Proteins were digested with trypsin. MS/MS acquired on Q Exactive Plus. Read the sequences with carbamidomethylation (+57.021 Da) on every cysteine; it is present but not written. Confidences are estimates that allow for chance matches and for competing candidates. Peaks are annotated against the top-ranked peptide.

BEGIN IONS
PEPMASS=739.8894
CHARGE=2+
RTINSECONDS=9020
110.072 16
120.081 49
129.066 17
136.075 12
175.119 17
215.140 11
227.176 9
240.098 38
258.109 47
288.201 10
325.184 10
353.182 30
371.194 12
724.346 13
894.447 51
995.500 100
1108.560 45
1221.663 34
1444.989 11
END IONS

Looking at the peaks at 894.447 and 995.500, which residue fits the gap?
gap=101.053; residue=threonine (T); residue mass=101.048

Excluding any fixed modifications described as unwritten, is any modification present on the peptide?
No.

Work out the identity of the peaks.
y1 +R at 175.12, y2 +L at 288.20, y5 +FCE at 724.35, y7 +GI at 894.45, y8 +T at 995.50, y10 +LI at 1221.66, b2 +EQ at 258.11, b3 +L at 371.19, b2-18 at 240.10, b3-18 at 353.18, IT internal at 215.14, LI internal at 227.18, immonium F at 120.08

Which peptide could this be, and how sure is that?
EQLITGIFCELR (confident, 99%)

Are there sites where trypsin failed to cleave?
Zero.

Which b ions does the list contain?
b2 and b3.